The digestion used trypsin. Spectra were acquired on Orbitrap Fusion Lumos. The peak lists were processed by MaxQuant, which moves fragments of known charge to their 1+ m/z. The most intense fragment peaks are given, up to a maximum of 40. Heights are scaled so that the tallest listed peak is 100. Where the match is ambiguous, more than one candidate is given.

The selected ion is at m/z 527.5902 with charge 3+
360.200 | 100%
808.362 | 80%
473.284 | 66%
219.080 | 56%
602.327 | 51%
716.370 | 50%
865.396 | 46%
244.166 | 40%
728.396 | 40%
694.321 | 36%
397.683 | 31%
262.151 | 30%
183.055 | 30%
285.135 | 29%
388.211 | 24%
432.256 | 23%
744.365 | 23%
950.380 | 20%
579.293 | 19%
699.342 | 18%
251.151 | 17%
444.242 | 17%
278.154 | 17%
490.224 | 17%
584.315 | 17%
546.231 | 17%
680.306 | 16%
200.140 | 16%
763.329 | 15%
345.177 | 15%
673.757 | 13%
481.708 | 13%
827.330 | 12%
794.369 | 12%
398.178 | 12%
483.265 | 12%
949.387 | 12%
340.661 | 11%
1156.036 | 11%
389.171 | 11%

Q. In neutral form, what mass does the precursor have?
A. 1579.749 Da [(m/z − 1.00728) × 3].

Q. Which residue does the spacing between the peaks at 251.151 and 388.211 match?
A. Delta = 137.060; match: histidine (H) (residue mass 137.059).

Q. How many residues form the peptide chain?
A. The peptide has 13 residues.

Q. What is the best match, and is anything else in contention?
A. LHHYENANELANR (0.99)

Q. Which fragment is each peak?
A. y_3 360.200, y_4 473.284, y_5 602.327, y_6 716.370, b_2 251.151, b_3 388.211, b_5^2 340.661, b_6^2 397.683, b_7 865.396, b_8^2 490.224, y_5-H2O 584.315, y_6-NH3 699.342, b_6-NH3^2 389.171, b_8-NH3^2 481.708, b_9-NH3^2 546.231

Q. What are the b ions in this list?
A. b2, b3, b5, b6, b7 and b8.